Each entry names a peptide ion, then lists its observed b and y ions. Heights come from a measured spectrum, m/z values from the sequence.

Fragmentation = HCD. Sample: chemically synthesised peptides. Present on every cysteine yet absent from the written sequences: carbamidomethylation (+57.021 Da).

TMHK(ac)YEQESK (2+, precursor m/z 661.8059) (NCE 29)
147.113	130	y1
233.095	20	b2
234.145	220	y2
363.187	40	y3
370.154	170	b3
540.260	140	b4
545.762	999	y8^2
611.282	80	y9^2
620.289	80	y5
703.323	40	b5
783.352	220	y6
832.366	80	b6
953.457	270	y7
960.424	40	b7
1089.467	80	b8
1090.516	220	y8

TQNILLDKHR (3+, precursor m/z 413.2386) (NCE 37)
156.593	60	y2^2
175.119	779	y1
220.640	50	y3^2
230.114	280	b2
278.154	70	y4^2
312.178	470	y2
334.696	150	y5^2
344.156	120	b3
391.238	170	y6^2
440.273	999	y3
447.780	20	y7^2
457.241	50	b4
504.801	10	y8^2
555.300	679	y4
668.384	629	y5
781.468	509	y6
894.552	50	y7

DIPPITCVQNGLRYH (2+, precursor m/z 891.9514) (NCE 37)
156.077	999	y1
229.118	160	b2
319.140	80	y2
475.241	80	y3
573.777	50	y9^2
624.301	90	y10^2
645.347	220	y5
729.370	310	y12^2
759.390	190	y6
777.896	919	y13^2
887.448	200	y7
986.517	160	y8
1146.547	220	y9
1247.595	340	y10
1360.679	100	y11
1457.732	130	y12

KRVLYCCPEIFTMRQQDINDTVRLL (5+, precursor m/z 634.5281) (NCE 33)
132.102	140	y1
245.186	60	y2
250.681	20	y4^2
285.203	30	b2
301.205	30	y5^2
330.713	30	b5^2
401.287	410	y3
402.863	20	b9^3
410.729	150	b6^2
415.740	20	y7^2
490.744	420	b7^2
497.356	90	b4
500.355	839	y4
539.270	140	b8^2
568.302	30	y14^3
601.403	619	y5
603.792	999	b9^2
617.324	40	y15^3
660.334	480	b10^2
661.664	30	b15^3
704.350	40	b16^3
716.430	490	y6
733.868	110	b11^2
735.905	20	y12^2
742.692	170	b17^3
784.392	40	b12^2
801.425	40	y13^2
820.450	70	b6
830.473	549	y7
851.949	70	y14^2
925.483	50	y15^2
943.557	20	y8
980.480	90	b7
1113.534	170	b17^2
1206.576	40	b9

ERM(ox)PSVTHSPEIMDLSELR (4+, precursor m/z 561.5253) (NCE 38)
175.119	350	y1
288.203	519	y2
417.246	200	y3
433.186	40	b3
477.727	130	b8^2
504.278	999	y4
521.243	380	b9^2
569.769	70	b10^2
617.362	410	y5
634.290	569	b11^2
645.324	40	y11^2
690.832	130	b12^2
716.340	70	b6
732.389	569	y6
813.866	50	b14^2
817.387	130	b7
863.429	140	y7
954.446	70	b8
979.471	10	y17^2
1041.478	120	b9

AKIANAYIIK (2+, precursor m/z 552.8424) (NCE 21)
147.113	110	y1
200.139	669	b2
260.197	80	y2
313.223	220	b3
373.281	30	y3
384.261	70	b4
423.248	20	b8^2
453.276	20	y8^2
517.324	150	y9^2
536.344	50	y4
569.341	20	b6
607.381	50	y5
721.424	160	y6
732.404	30	b7
792.461	529	y7
845.488	110	b8
905.545	999	y8
958.572	130	b9

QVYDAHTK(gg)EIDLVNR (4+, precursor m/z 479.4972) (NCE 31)
175.119	140	y1
194.619	40	y3^2
228.134	60	b2
251.161	50	y4^2
289.162	649	y2
308.674	20	y5^2
388.230	999	y3
391.198	50	b3
429.738	30	y7^2
472.225	20	b11^3
501.314	589	y4
563.285	40	y13^3
601.330	60	y9^2
616.341	699	y5
669.860	30	y10^2
705.378	50	y11^2
729.425	100	y6
762.892	80	y12^2
815.368	40	b7
844.424	50	y13^2
858.468	70	y7

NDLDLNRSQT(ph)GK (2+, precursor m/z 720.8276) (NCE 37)
147.113	460	y1
204.134	260	y2
230.077	999	b2
343.161	280	b3
458.188	260	b4
606.293	70	y10^2
841.416	110	b7
928.448	80	b8
1056.507	190	b9

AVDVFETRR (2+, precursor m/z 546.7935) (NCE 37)
171.113	220	b2
175.119	999	y1
286.140	470	b3
331.220	30	y2
354.693	110	y5^2
385.208	30	b4
404.227	689	y6^2
432.268	90	y3
461.741	150	y7^2
511.275	100	y8^2
561.310	90	y4
708.379	150	y5
918.468	80	b8
922.474	130	y7

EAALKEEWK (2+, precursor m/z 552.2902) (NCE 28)
147.113	400	y1
201.087	310	b2
272.124	390	b3
333.192	999	y2
360.190	80	y5^2
385.208	90	b4
416.732	110	y6^2
452.250	699	y7^2
462.235	120	y3
487.769	569	y8^2
513.303	30	b5
591.277	450	y4
642.346	110	b6
719.372	679	y5
771.388	460	b7
832.456	400	y6
903.493	490	y7
957.468	150	b8
974.531	40	y8

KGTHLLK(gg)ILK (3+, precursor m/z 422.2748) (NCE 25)
147.113	480	y1
212.619	110	b4^2
260.197	220	y2
269.161	170	b5^2
325.703	110	b6^2
364.755	70	y5^2
373.281	210	y3
421.297	250	y6^2
424.230	739	b4
446.772	230	b7^2
489.827	250	y7^2
503.314	220	b8^2
537.314	240	b5
540.350	130	y8^2
559.856	210	b9^2
568.861	999	y9^2
615.419	689	y4
650.398	90	b6
728.503	569	y5
841.587	130	y6
892.536	40	b7
1005.620	30	b8

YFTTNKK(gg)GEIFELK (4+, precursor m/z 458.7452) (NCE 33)
147.113	559	y1
260.197	969	y2
268.658	100	y4^2
311.139	350	b2
325.200	30	y5^2
389.239	340	y3
412.187	40	b3
474.265	30	y11^3
507.947	20	y12^3
536.308	999	y4
539.301	30	y8^2
603.348	200	y9^2
649.392	240	y5
660.370	190	y10^2
710.893	250	y11^2
755.372	40	b6
761.417	160	y12^2
778.435	110	y6
835.456	300	y7
1077.594	80	y8
1205.689	20	y9

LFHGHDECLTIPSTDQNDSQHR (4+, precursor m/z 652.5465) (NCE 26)
312.178	10	y2
398.219	10	b3
418.688	30	b7^2
428.857	140	y11^3
442.702	10	y7^2
498.703	120	b8^2
500.216	10	y8^2
527.268	30	y4
550.739	40	y9^2
555.245	80	b9^2
594.255	50	y10^2
605.769	160	b10^2
642.295	30	y5
642.782	999	y11^2
662.311	30	b11^2
699.324	80	y12^2
707.326	10	b6
749.848	60	y13^2
756.338	30	y6
783.009	40	y20^3
806.390	20	y14^2
836.369	20	b7
884.397	20	y7
886.405	10	y15^2
996.399	30	b8
999.424	10	y8
1100.472	10	y9
1109.483	20	b9
1187.504	10	y10
1210.531	40	b10
1284.556	40	y11
1323.615	30	b11

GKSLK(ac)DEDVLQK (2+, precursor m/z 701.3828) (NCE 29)
147.113	519	y1
186.124	909	b2
273.156	190	b3
275.171	390	y2
386.240	180	b4
388.255	420	y3
458.225	50	b8^2
487.324	380	y4
507.759	30	b9^2
508.767	140	y8^2
556.345	270	b5
565.309	50	y9^2
602.351	160	y5
608.825	80	y10^2
628.330	40	b11^2
671.372	190	b6
672.872	90	y11^2
731.393	300	y6
800.415	100	b7
846.420	729	y7
915.442	410	b8
1014.510	470	b9
1016.526	699	y8
1127.594	480	b10
1129.610	330	y9
1216.642	999	y10
1255.653	220	b11